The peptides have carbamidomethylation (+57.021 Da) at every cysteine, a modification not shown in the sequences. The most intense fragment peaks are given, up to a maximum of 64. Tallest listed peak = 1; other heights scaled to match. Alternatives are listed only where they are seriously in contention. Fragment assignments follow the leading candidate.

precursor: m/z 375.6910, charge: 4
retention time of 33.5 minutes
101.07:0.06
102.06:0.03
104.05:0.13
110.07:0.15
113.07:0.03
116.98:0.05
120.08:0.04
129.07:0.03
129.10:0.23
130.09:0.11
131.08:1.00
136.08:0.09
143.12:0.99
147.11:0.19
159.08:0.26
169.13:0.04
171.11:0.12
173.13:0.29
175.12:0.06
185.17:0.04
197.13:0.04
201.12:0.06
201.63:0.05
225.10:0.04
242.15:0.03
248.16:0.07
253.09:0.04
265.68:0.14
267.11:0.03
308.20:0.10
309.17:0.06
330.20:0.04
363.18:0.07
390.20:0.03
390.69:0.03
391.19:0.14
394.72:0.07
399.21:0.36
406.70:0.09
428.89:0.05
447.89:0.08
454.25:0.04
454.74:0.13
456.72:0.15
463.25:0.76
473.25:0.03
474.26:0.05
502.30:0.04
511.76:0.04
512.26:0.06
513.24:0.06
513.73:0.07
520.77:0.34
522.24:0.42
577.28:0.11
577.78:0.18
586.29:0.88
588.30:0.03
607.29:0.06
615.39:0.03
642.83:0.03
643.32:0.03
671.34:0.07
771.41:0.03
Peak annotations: 101.07 [internal-AG-CO], 102.06 [immonium E], 104.05 [immonium M], 110.07 [immonium H], 129.07 [internal-AG], 129.10 [y1-H2O], 130.09 [y1-NH3], 131.08 [a2], 143.12 [internal-GI-CO], 147.11 [y1], 159.08 [b2], 171.11 [internal-GI], 225.10 [internal-DH-CO], 242.15 [internal-AGI], 253.09 [internal-DH], 265.68 [y4++], 267.11 [internal-HE], 309.17 [y7+++], 330.20 [y5++], 391.19 [y9+++], 394.72 [y6++], 428.89 [y10+++], 447.89 [y11+++], 454.25 [y7-H2O++], 454.74 [y7-NH3++], 463.25 [y7++], 511.76 [y8-H2O++], 512.26 [y8-NH3++], 520.77 [y8++], 577.28 [y9-H2O++], 577.78 [y9-NH3++], 586.29 [y9++], 642.83 [y10++], 671.34 [y11++], 771.41 [y6-NH3]
Rank 1: SAGIMDHEEARRK (prob. 99%)
Modified residues: none
Calculated mass: 1498.7311 Da
Precursor mass error: +2.6 ppm
Intensity explained: 73%
From protein: Small ribosomal subunit protein uS8 (RPS15A, P62244)
Location: 107-119
Taxon: Homo sapiens
Observed mass: 1498.735 Da
Stretches of unproven order: S1-A2, A10-R12

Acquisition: The sample derives from Homo sapiens. Experimental condition: material: colorectal tissue, microdissected cells (FFPE); clinical group: normal mucosa. Tandem mass spectra were obtained by HCD.